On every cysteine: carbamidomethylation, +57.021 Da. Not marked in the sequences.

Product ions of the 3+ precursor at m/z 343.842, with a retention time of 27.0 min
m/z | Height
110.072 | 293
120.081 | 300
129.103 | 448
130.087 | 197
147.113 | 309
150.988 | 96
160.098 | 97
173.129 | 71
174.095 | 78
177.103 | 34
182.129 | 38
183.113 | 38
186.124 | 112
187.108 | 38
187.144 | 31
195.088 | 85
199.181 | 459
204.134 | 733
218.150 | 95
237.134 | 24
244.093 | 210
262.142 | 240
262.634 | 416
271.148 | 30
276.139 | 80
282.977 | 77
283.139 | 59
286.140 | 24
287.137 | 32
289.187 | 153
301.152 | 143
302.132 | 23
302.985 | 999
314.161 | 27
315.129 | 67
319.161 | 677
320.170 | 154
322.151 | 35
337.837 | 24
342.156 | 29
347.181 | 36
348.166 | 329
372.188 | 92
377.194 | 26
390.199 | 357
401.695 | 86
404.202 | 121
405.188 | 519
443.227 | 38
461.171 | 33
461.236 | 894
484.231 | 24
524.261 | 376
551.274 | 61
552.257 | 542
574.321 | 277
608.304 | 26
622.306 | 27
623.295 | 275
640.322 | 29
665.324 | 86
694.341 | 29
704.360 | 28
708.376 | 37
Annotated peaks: 110.07 imm. H, 120.08 imm. F, 129.10 y1-H2O, 130.09 y1-NH3, 147.11 y1, 174.10 b3-H2O^2, 186.12 y2-H2O, 187.11 y2-NH3, 195.09 int(HG), 204.13 y2, 237.13 int(VH), 244.09 int(AN[Deamidated]G), 276.14 b5-H2O^2, 301.15 y3-H2O, 302.13 y3-NH3, 315.13 int(AAN[Deamidated]G), 319.16 y3, 337.84 precursor-H2O^3, 342.16 int(HGF), 347.18 b3-H2O, 348.17 b3-NH3, 372.19 y4-H2O, 390.20 y4, 401.70 y8^2, 404.20 b4-H2O, 405.19 b4-NH3, 461.24 y5, 551.27 b5-H2O, 552.26 b5-NH3, 608.30 y6, 622.31 b6-H2O, 623.30 b6-NH3, 640.32 b6, 665.32 y7
Likeliest peptide: QVHGFAAN[Deamidated]GK, near certain, 99%
Modifications: deamidation on N8
Chemical formula: C45H68N14O14
Share of listed intensity explained: 64%
Protein match: Iodotyrosine deiodinase 1 (IYD, Q6PHW0)
Location: 197-206
Organism: Homo sapiens
Neutral mass: 1028.504 Da

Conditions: Derived from Homo sapiens. The proteins had been digested by trypsin. Fragmentation: HCD.